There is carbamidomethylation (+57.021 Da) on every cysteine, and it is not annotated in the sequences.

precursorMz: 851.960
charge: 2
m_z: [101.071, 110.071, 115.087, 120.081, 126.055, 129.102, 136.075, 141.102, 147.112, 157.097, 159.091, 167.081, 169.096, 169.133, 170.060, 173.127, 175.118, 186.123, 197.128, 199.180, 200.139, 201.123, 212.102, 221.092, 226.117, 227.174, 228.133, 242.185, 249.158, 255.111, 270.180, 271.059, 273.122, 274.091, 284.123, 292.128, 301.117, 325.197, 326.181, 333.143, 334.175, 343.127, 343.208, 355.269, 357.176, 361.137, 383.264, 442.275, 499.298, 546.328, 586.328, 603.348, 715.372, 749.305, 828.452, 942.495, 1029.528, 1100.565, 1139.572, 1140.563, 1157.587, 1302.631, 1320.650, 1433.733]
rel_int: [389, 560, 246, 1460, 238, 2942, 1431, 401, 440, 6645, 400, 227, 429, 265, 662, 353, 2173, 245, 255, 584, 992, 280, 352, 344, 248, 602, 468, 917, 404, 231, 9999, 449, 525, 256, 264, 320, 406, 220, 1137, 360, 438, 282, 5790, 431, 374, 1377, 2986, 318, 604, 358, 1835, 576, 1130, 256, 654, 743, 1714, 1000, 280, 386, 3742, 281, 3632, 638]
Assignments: 175.118 -> y1+, 343.208 -> y3+, 442.275 -> y4+, 499.298 -> y5+, 586.328 -> y6+, 715.372 -> y7+, 828.452 -> y8+, 942.495 -> y9+, 1029.528 -> y10+, 1100.565 -> y11+, 1157.587 -> y12+, 1320.650 -> y13+, 1433.733 -> y14+, 157.097 -> b1+, 270.180 -> b2+, 383.264 -> b3+, 546.328 -> b4+, 603.348 -> b5+, 325.197 -> y3-H2O+, 326.181 -> y3-NH3+, 1139.572 -> y12-H2O+, 1140.563 -> y12-NH3+, 1302.631 -> y13-H2O+, 129.102 -> a1+, 242.185 -> a2+, 355.269 -> a3+, 141.102 -> int PA-CO, 169.096 -> int PA, 169.133 -> int VP-CO, 197.128 -> int VP, 199.180 -> int LI-CO, 200.139 -> int NL-CO, 221.092 -> int YG, 227.174 -> int LI, 228.133 -> int NL, 292.128 -> int YGA, 334.175 -> int IYG, 357.176 -> int NLE, 136.075 -> imm(Y)
Interpretation: (carb)-LLIYGASNLESGVPAR [0.90]
PTMs: carbamylation on the N-terminus
Formula: C75H123N21O24
Bonds covered: 14 of 15
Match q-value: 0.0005
Protein's organism: Rattus norvegicus
Stretches of unproven order: P14-A15

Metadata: Organism: Rattus norvegicus. Recorded for this sample: method: nanoLC-MS/MS, data-dependent acquisition, label-free. Protease for the digest: trypsin.